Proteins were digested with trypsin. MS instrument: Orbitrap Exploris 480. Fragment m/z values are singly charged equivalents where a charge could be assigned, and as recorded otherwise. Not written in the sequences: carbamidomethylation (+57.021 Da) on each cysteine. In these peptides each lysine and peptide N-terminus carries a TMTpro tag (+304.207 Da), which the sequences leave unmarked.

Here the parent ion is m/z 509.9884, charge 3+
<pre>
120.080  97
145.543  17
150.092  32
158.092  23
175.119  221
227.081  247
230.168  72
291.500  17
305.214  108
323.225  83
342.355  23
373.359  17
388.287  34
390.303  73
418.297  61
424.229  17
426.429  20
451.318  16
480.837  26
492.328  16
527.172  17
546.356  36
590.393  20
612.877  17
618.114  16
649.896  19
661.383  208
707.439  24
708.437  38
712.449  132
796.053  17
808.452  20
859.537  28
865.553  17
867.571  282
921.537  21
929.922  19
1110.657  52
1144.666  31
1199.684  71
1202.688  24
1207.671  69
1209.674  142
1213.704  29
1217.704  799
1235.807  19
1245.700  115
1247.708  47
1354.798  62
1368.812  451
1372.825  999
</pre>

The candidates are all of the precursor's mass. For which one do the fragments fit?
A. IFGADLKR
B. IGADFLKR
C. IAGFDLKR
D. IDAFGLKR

It is B, IGADFLKR. Series b and y, matched ions: 5 for A, 8 for B, 6 for C and 5 for D.

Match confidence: secure
Ions assigned: 120.080 F immonium, 158.092 y1-NH3+, 175.119 y1+, 305.214 whole tag, 390.303 a1+, 418.297 b1+, 546.356 b3+, 590.393 y2-NH3+, 661.383 b4+, 808.452 b5+, 867.571 y4+, 921.537 b6+, 1110.657 y7+